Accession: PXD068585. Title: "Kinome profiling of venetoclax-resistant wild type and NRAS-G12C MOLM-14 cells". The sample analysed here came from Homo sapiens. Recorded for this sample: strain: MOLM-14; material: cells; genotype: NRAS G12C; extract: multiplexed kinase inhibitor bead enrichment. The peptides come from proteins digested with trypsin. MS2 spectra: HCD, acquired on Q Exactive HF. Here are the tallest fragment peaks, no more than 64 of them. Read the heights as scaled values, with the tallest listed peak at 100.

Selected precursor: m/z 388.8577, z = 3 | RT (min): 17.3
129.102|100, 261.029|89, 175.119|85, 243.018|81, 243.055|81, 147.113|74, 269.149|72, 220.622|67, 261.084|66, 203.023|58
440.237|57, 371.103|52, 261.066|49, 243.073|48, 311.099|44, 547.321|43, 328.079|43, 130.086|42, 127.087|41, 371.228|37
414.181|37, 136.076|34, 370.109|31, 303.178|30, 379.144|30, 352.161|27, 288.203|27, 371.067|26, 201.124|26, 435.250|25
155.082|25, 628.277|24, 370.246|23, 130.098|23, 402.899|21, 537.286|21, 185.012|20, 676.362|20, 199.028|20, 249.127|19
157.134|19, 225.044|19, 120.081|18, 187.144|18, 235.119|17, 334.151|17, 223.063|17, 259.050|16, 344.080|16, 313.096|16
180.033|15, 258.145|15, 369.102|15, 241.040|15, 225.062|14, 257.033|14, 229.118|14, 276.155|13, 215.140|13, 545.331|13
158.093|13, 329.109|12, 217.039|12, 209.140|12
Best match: M[Dioxidation]LHVDPHQR 85%
Chemical formula: C48H77N17O15S
Precursor mass error: +0.6 ppm
Explained intensity: 22%
Bonds covered: 5 of 8
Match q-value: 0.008
Order taken from the database: M1-H3, V4-D5
What each peak is:
175.12  y1
269.15  y4^2
220.62  y3^2
440.24  y3
414.18  b3
303.18  y2
352.16  internal-HVD
628.28  b5
537.29  y4
249.13  a2
158.09  y1-17